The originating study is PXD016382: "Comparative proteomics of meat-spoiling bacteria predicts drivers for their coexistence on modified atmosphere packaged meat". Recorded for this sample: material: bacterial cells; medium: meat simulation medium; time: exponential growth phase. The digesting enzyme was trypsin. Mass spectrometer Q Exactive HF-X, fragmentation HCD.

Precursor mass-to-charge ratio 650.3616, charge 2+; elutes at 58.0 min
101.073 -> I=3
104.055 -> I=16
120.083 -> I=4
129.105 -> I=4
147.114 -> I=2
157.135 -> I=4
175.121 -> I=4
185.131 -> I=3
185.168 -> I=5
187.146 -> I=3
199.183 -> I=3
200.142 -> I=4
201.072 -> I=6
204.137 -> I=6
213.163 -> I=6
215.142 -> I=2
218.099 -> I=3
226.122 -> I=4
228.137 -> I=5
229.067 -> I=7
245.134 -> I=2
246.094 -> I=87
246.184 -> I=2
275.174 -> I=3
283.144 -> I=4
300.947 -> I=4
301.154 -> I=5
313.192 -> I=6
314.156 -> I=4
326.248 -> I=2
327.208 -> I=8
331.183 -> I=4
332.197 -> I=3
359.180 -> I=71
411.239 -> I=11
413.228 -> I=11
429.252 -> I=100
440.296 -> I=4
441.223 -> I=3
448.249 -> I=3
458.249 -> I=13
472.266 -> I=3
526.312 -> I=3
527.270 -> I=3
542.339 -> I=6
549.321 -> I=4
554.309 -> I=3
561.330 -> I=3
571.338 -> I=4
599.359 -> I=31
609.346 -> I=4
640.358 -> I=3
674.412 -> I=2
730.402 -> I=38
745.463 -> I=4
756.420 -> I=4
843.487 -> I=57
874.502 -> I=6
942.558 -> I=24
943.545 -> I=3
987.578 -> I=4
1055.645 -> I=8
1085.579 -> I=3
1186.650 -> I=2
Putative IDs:
1. ITTDLFTFSVR 90%
Modifications: none
Molecular formula: C60H94N14O18
Monoisotopic mass: 1298.6871 Da
Precursor error: +16.6 ppm
Cleavages seen: 3 of 10
Source protein: Siphovirus Gp157 family protein (CNY62_02580, A0A291BW84)
Residues: 95-105
Measured neutral mass: 1298.709 Da
Stretches of unproven order: I1-T2, T3-F6, T7-V10
Interpreted peaks: imm F 120.083, y1 175.121, a2 187.146, b2 215.142, y5 609.346, y9 1085.579